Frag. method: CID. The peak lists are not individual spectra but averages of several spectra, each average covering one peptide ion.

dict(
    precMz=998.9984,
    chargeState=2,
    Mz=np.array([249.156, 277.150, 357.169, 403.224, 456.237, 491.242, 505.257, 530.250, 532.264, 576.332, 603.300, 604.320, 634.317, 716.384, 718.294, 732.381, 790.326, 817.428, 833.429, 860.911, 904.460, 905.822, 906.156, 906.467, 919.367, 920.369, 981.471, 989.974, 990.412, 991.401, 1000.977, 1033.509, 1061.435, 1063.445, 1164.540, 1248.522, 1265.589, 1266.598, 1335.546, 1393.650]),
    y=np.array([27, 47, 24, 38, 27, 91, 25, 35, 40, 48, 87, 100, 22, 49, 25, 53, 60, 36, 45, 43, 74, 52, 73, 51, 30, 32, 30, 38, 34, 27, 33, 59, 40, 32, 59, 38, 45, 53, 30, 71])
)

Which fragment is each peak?
403.224  y3
532.264  y4
603.300  y5
716.384  y6
817.428  y7
904.460  y8
1033.509  y9
1164.540  y10
1265.589  y11
1393.650  y12
860.911  y15(2+)
277.150  b2
491.242  b4
604.320  b5
732.381  b6
833.429  b7
249.156  a2
576.332  a5
989.974  p-18(2+)
357.169  int DLQ
456.237  int VDLQ
1266.598  y11 iso1

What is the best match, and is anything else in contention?
- YIVDLQTMESTIAEIDR (0.99)

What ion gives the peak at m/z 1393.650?
m/z 1393.650 = y12; the last 12 residues (QTMESTIAEIDR), charge 1+.

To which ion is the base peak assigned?
For m/z 604.320, the assignment is b5: the first 5 residues (YIVDL), charge 1+.

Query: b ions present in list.
b2, b4, b5, b6 and b7.

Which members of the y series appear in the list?
y3, y4, y5, y6, y7, y8, y9, y10, y11, y12 and y15.